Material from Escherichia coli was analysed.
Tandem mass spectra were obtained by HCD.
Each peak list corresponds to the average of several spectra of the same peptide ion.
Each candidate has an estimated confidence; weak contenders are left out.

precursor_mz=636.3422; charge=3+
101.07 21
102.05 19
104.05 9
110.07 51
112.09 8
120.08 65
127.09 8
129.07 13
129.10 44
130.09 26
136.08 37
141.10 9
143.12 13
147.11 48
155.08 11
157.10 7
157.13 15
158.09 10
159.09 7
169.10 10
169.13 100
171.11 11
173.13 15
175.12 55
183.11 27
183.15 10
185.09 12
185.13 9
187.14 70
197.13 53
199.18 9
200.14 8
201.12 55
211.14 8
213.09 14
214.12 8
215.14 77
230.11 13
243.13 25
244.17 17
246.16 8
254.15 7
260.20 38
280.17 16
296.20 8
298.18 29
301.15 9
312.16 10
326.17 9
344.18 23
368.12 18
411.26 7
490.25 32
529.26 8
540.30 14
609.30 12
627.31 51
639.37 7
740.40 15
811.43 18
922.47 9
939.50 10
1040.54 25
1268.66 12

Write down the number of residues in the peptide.
17 residues in total.

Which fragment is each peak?
147.11 -> y1, 260.20 -> y2, 490.25 -> y4, 627.31 -> y5, 740.40 -> y6, 811.43 -> y7, 939.50 -> y8, 1040.54 -> y9, 1268.66 -> y11, 326.17 -> b3, 639.37 -> b6, 129.10 -> y1-H2O, 130.09 -> y1-NH3, 609.30 -> y5-H2O, 922.47 -> y8-NH3, 201.12 -> a2, 298.18 -> a3, 301.15 -> internal TQA, 312.16 -> internal DPV, 344.18 -> internal TLE, 368.12 -> internal HN[+0.9840]D, 411.26 -> internal PVTL, 540.30 -> internal PVTLE, 101.07 -> immonium Q, 102.05 -> immonium E, 110.07 -> immonium H

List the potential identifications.
LDPVTLEVTQAIHN[+0.9840]DLK 0.99

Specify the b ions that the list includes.
b3 and b6.